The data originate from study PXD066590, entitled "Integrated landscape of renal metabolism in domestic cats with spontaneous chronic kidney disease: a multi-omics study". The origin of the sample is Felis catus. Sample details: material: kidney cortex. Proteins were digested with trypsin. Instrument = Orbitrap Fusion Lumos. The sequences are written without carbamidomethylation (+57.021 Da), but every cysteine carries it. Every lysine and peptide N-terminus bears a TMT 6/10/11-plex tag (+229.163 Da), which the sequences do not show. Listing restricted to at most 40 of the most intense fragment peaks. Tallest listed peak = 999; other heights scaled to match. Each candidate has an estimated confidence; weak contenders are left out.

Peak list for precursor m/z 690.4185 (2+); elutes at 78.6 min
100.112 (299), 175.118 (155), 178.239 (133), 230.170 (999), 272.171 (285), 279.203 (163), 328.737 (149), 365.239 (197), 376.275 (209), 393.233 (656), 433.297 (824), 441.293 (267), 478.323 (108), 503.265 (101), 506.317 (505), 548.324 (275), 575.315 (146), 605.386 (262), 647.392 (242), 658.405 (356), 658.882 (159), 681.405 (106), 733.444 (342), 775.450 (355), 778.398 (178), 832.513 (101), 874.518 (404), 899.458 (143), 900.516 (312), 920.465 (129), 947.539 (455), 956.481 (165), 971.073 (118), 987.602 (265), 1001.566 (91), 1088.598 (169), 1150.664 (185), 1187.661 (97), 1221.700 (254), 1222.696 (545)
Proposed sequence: YIVQVDGK
Reliability: confident
PTMs: only the fixed ones; Elemental formula: C58[13C]8H108N12[15N]2O17; Calculated mass: 1378.8226 Da; Precursor error: -0.1 ppm; Explained intensity: 57%; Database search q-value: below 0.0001; Taxon: Felis catus; Residues the ladder does not order: none
Peak annotations: 230.17 -> tag ion, 365.24 -> a_1+, 376.28 -> y_1+, 393.23 -> b_1+, 433.30 -> y_2+, 478.32 -> a_2+, 506.32 -> b_2+, 548.32 -> y_3+, 605.39 -> b_3+, 647.39 -> y_4+, 733.44 -> b_4+, 775.45 -> y_5+, 832.51 -> b_5+, 874.52 -> y_6+, 947.54 -> b_6+, 987.60 -> y_7+